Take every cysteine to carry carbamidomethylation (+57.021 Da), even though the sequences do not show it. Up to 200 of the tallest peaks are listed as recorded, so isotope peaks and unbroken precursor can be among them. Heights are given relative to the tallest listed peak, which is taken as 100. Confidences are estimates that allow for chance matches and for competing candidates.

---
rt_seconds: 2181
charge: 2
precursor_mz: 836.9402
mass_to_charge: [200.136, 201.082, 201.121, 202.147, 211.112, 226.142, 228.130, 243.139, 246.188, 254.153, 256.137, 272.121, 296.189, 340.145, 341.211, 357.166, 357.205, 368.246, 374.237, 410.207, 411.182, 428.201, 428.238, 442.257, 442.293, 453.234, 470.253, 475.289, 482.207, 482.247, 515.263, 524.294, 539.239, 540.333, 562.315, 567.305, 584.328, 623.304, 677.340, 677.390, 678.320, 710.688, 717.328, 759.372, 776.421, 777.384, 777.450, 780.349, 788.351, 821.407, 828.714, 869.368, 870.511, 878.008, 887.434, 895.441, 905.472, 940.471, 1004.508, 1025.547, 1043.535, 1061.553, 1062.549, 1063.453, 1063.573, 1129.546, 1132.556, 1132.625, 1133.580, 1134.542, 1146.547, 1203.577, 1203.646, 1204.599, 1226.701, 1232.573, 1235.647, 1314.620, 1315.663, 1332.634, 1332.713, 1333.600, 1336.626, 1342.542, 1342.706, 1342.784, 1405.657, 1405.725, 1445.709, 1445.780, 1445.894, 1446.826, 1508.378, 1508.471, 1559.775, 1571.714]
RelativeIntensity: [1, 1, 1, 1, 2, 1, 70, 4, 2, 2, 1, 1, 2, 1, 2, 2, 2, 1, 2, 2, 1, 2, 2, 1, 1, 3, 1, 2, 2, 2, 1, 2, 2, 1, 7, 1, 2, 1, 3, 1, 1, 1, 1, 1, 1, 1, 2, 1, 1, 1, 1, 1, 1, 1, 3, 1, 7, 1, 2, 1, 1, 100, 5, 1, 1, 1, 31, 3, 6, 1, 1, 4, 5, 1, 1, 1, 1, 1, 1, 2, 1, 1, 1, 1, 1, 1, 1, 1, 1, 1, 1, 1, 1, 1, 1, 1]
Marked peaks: y2 (246.19) | y4 (374.24) | y5 (475.29) | y6 (562.32) | y7 (677.34) | y8 (776.42) | y9 (905.47) | y9++ (453.23) | y10 (1004.51) | y11 (1061.55) | y12 (1132.56) | y13 (1203.65) | y14 (1332.63) | y15 (1445.78) | y16 (1559.78) | b2 (228.13) | b3 (341.21) | b4 (470.25) | y4-NH3 (357.21) | y8-NH3 (759.37) | y9-H2O (887.43) | y11-H2O (1043.54) | y14-H2O (1314.62) | y14-NH3 (1315.66) | b2-NH3 (211.11) | a2 (200.14) | a4 (442.26) | int. EA (201.08) | int. EAA (272.12) | y11 iso1 (1062.55)
Peptide call: LNLEAAGVEVDSTGAVK
ID confidence: near certain, 99%
Other contenders: none close
Share of listed intensity explained: 78% | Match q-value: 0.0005 | Source protein: Glutathione reductase (COLO4_20266, A0A1R3J0S5) | Taxon: Corchorus olitorius | Measured neutral mass: 1671.866 Da | Order not fixed by the main ion series: G14-A15, V16-K17

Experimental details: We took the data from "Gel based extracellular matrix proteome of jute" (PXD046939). This one is from Corchorus olitorius. The study builds a reference extracellular matrix (cell wall) proteome of jute seedlings, the stem-rot-susceptible cultivar O-4. The ECM fraction was purified by mechanical disruption and CaCl2 extraction, checked for purity against crude extract and supernatants on 1-D gels, and gel bands of the enriched fraction were identified by LC-MS/MS in three biological replicates. Experimental condition: strain: O-4; material: seedling. Cleaved with trypsin. The instrument in this experiment was TripleTOF 6600.